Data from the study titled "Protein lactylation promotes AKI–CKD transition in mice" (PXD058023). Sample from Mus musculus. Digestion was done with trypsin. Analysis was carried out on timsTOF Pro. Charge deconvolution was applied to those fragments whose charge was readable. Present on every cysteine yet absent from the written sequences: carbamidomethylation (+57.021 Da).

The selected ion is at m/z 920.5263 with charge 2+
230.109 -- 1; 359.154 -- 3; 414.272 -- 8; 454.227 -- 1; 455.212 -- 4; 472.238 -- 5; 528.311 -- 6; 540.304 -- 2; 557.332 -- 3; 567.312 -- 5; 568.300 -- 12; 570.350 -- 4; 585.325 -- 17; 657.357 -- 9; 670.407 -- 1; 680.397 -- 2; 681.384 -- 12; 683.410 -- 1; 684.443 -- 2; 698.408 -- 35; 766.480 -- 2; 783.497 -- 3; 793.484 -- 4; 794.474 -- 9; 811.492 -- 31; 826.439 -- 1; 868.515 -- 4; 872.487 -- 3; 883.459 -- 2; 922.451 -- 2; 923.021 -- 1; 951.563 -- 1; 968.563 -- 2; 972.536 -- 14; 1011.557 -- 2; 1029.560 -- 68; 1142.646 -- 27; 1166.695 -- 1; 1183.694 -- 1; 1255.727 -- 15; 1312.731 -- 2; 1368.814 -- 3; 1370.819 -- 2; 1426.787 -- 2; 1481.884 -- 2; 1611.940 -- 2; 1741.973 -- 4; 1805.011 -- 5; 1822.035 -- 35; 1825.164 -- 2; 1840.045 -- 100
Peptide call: QTELLLLGTK(+86.04)ENPGLK (confidence 90%)
Modifications: hydroxyisobutyrylation on K10
Calculated monoisotopic mass: 1839.0353 Da
Share of listed intensity explained: 84%
Bond coverage: 9 of 15
From protein: Peroxisomal sarcosine oxidase (Pipox, Q9D826)
Residues: 89-104
Organism: Mus musculus
Residues whose order the peaks leave open: Q1-E3, T9-K10, P13-K16
Labelled peaks:
ion	m/z
y4	414.272
y5	528.311
y6	657.357
y8	972.536
y9	1029.560
y10	1142.646
y11	1255.727
y12	1368.814
y13	1481.884
b3	359.154
b4	472.238
b5	585.325
b6	698.408
b7	811.492
b8	868.515
b10	1183.694
b11	1312.731
b12	1426.787
y9-H2O	1011.557
b4-H2O	454.227
b4-NH3	455.212
b5-H2O	567.312
b5-NH3	568.300
b6-H2O	680.397
b6-NH3	681.384
b7-H2O	793.484
b7-NH3	794.474
a5	557.332
a7	783.497
precursor	1840.045